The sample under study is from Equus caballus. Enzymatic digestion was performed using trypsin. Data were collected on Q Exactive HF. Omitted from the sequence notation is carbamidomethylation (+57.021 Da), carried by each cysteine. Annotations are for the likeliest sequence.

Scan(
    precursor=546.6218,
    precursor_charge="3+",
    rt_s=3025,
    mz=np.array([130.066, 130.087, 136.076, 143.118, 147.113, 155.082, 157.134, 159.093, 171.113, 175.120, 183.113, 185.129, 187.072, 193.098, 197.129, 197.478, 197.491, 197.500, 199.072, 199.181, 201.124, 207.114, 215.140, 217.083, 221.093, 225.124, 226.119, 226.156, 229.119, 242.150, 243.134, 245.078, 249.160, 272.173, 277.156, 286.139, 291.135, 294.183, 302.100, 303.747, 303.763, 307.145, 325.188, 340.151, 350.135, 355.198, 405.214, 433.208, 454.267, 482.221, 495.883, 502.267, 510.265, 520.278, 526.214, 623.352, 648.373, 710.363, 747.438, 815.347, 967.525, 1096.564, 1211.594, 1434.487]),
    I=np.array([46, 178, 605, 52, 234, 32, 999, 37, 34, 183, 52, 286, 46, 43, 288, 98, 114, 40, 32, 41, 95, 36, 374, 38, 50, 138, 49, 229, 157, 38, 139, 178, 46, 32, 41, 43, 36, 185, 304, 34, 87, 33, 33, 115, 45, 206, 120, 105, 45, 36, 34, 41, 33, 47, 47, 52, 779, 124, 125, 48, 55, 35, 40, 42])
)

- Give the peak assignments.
  157.134 → a2
648.373 → y5
136.076 → immonium Y
215.140 → internal-LE-CO
302.100 → internal-DEG
197.129 → internal-VP
185.129 → b2
147.113 → y1
226.156 → internal-PK
355.198 → internal-PKE
294.183 → y2
245.078 → internal-DE
130.087 → y1-NH3
229.119 → internal-LD
243.134 → internal-LE
225.124 → internal-LE-H2O
747.438 → y6
405.214 → y3-H2O
201.124 → internal-LD-CO
967.525 → y8
221.093 → internal-GY
187.072 → internal-EG
454.267 → internal-VPKE
350.135 → internal-EGY
193.098 → internal-GY-CO
277.156 → y2-NH3
502.267 → internal-PKEF
1211.594 → y10
217.083 → internal-DE-CO
1096.564 → y9

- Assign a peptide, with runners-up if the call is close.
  {"ALELDEGYVPKEFK": "confident, 98%"}

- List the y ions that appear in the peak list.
  y1, y2, y5, y6, y8, y9 and y10.

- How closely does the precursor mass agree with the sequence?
  The m/z calculates to 546.6189, so the error is +5.3 ppm.